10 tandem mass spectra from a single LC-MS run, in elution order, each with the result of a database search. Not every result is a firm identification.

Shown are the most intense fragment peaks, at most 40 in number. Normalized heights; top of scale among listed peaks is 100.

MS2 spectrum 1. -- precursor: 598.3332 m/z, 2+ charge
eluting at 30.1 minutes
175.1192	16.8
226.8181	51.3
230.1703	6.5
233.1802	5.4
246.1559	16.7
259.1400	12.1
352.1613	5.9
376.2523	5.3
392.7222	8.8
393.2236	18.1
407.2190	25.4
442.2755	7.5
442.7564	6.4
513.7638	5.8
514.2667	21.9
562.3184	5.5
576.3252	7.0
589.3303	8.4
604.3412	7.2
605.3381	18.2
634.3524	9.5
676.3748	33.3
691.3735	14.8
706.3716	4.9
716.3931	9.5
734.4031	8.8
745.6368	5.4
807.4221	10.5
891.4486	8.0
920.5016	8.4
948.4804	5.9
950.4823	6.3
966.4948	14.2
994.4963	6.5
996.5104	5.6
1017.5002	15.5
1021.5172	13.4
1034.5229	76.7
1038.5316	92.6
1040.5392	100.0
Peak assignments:
175.1192: y1
259.1400: y2-NH3
376.2523: b1
589.3303: precursor-H2O++
604.3412: y6
691.3735: y7
706.3716: b5
807.4221: b6
920.5016: b7
Proposed peptide: (tmtpro)-AESGGTITR (90%)
Chemical formula: C43[13C]7H87N13[15N]2O18
Error: -0.9 ppm

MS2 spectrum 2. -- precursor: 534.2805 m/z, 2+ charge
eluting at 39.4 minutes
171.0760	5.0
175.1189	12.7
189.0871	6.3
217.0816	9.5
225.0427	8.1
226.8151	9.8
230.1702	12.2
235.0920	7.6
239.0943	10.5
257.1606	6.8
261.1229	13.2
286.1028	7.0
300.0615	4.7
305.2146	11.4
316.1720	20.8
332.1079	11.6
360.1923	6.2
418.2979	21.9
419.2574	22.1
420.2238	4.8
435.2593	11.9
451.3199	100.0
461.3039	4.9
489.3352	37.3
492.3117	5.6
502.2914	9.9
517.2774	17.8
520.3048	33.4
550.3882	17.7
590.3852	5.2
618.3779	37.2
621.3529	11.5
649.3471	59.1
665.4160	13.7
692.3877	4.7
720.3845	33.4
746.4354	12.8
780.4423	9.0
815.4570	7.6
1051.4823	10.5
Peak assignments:
217.0816: y2-H2O
235.0920: y2
305.2146: tag ion
418.2979: b1
489.3352: b2
590.3852: a3
618.3779: b3
746.4354: b4
815.4570: b5-H2O
Proposed peptide: (tmtpro)-LAEQSTD (70%)
Looks chimeric with: (tmtpro)-NTEATDDVK(tmtpro) [z=3] - y1 451.3199, b2 520.3048, y2 550.3882, b3 649.3471, y3 665.4160, b4 720.3845, y4 780.4423, b7 1051.4823

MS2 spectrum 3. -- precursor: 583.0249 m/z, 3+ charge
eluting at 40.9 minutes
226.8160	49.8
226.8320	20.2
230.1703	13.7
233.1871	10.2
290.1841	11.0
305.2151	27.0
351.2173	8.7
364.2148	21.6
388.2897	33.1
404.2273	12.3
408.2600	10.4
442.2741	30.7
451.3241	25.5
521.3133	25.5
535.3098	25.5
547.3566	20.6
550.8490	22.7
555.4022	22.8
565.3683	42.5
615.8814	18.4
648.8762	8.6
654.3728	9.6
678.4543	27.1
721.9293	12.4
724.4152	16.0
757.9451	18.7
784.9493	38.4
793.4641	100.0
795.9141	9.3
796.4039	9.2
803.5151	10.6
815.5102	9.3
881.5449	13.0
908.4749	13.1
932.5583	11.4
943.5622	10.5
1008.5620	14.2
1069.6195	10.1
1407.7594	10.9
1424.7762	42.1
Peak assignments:
305.2151: tag ion
442.2741: b1
451.3241: y1
535.3098: b7++
547.3566: y2-H2O
565.3683: y2
648.8762: b9++
678.4543: y3
1069.6195: b7
Proposed peptide: (tmtpro)-HIMAVRGINK(tmtpro) (30%)

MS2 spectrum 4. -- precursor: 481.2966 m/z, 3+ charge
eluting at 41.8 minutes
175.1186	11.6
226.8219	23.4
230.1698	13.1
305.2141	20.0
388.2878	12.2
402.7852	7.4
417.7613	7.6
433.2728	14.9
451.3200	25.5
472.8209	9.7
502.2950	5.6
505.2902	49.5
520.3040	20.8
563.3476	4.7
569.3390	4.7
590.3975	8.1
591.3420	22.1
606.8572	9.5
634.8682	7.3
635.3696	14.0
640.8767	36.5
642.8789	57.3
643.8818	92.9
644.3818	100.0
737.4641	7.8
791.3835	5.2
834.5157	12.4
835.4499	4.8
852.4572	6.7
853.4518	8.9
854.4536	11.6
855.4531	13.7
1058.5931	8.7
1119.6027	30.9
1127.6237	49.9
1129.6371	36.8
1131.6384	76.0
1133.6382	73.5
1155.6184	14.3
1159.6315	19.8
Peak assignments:
305.2141: tag ion
417.7613: y4-NH3++
433.2728: b1
451.3200: y1
502.2950: b2-H2O
520.3040: b2
563.3476: a3
590.3975: y2-NH3
591.3420: b3
737.4641: y3-NH3
834.5157: y4-NH3
Proposed peptide: (tmtpro)-QSAPFRK(tmtpro) (85%)
Chemical formula: C53[13C]14H110N14[15N]4O16
Error: -1.3 ppm

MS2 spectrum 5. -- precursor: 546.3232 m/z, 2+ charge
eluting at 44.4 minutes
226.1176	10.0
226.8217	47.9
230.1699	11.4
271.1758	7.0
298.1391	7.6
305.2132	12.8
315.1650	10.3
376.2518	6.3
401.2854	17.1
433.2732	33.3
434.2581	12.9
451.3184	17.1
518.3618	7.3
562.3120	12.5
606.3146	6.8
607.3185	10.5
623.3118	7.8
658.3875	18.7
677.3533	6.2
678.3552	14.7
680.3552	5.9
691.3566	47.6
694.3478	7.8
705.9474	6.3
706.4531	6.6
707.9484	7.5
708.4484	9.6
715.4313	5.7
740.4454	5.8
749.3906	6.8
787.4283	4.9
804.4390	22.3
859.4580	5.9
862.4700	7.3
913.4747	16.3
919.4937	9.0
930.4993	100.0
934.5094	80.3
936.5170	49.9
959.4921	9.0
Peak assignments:
271.1758: y2-NH3
305.2132: tag ion
401.2854: y3
434.2581: b1
562.3120: b3
658.3875: y6
691.3566: b4
804.4390: b5
Proposed peptide: (tmtpro)-EGAEIIR (55%)

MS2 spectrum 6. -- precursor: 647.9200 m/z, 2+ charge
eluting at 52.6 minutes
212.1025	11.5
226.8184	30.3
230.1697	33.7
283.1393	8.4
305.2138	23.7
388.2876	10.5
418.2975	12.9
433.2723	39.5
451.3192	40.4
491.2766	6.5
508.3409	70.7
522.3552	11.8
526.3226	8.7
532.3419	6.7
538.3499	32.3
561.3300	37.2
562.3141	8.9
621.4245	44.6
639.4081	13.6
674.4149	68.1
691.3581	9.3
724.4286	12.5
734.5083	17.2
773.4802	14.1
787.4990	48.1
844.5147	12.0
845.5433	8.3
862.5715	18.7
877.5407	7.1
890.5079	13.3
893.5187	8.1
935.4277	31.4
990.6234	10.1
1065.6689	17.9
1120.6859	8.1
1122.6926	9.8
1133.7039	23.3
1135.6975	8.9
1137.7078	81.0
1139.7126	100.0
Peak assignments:
305.2138: tag ion
418.2975: b1
451.3192: y1
522.3552: y2
532.3419: b2
621.4245: y3
639.4081: precursor-NH3++
674.4149: b4
773.4802: b5
844.5147: b6
877.5407: y6
Proposed peptide: (tmtpro)-INAAVAK(tmtpro) (50%)
Looks chimeric with: (tmtpro)-GEAEEDPNAWSK(tmtpro) [z=3] - b2 491.2766, y2 538.3499, b3 562.3141, b4 691.3581, y3 724.4286, b6 935.4277

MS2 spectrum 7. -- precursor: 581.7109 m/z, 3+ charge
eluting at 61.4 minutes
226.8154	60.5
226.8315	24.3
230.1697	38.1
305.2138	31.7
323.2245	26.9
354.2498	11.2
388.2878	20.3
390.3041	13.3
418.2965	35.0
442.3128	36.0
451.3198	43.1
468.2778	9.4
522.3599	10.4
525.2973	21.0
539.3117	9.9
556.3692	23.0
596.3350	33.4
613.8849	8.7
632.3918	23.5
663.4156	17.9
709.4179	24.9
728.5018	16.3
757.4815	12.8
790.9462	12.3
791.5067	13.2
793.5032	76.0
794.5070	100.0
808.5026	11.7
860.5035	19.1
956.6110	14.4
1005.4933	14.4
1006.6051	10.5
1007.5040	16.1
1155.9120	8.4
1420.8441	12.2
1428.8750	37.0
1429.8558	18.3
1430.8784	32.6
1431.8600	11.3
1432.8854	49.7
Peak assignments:
305.2138: tag ion
390.3041: a1
418.2965: b1
442.3128: y2++
451.3198: y1
556.3692: y4++
613.8849: y5++
632.3918: b3
663.4156: y6++
860.5035: b5
Proposed peptide: (tmtpro)-IVDIDK(tmtpro)K(tmtpro) (85%)
Chemical formula: C61[13C]21H142N12[15N]6O21
Error: -0.9 ppm

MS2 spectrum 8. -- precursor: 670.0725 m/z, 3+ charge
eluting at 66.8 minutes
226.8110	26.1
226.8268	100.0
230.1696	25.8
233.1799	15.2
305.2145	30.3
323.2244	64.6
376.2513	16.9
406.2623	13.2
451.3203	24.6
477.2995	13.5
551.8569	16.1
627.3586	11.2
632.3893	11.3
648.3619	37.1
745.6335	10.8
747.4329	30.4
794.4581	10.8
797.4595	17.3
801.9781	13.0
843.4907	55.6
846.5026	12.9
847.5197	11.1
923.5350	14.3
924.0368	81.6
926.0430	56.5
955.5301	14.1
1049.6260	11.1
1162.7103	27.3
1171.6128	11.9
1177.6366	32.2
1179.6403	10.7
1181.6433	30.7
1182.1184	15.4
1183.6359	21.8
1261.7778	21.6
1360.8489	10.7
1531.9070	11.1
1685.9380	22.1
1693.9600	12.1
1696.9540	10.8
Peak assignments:
305.2145: tag ion
451.3203: y1
648.3619: b4
747.4329: b5
846.5026: b6
1162.7103: y7
1261.7778: y8
1360.8489: y9
Proposed peptide: (tmtpro)-NSAAVVELIREAK(tmtpro) (70%)

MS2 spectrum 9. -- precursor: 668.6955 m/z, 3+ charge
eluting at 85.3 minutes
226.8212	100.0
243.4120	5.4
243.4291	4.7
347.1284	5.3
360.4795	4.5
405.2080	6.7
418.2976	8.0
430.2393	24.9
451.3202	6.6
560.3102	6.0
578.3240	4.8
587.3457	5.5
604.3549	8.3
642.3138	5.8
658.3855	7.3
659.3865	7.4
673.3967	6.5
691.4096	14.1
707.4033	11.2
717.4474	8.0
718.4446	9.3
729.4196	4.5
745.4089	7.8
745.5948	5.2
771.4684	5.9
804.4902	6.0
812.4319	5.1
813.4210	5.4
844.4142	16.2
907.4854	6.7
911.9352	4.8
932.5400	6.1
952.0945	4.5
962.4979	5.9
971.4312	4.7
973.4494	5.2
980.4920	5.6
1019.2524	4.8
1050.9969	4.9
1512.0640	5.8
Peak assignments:
405.2080: y3
560.3102: b2-H2O
578.3240: b2
673.3967: b3-H2O
691.4096: b3
804.4902: b4
844.4142: y7
932.5400: b5
973.4494: y8
Proposed peptide: (tmtpro)-WSLLQVEPLNDTER (98%)
Chemical formula: C83[13C]7H143N21[15N]2O28
Error: -0.1 ppm

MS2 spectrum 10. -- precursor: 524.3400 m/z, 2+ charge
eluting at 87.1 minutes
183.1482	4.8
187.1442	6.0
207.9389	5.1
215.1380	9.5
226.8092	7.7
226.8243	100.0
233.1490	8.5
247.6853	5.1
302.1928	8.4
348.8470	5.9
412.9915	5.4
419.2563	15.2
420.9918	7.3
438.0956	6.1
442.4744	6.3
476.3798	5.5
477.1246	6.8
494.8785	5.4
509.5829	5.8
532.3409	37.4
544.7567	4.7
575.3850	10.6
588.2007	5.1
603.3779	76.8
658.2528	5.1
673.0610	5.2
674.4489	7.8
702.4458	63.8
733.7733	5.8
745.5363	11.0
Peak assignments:
215.1380: y2-H2O
233.1490: y2
419.2563: b1
532.3409: b2
575.3850: a3
603.3779: b3
674.4489: a4
702.4458: b4
Proposed peptide: (tmtpro)-NIAVITI (60%)

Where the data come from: The peptides come from proteins digested with trypsin. Analysis was carried out on Orbitrap Fusion Lumos.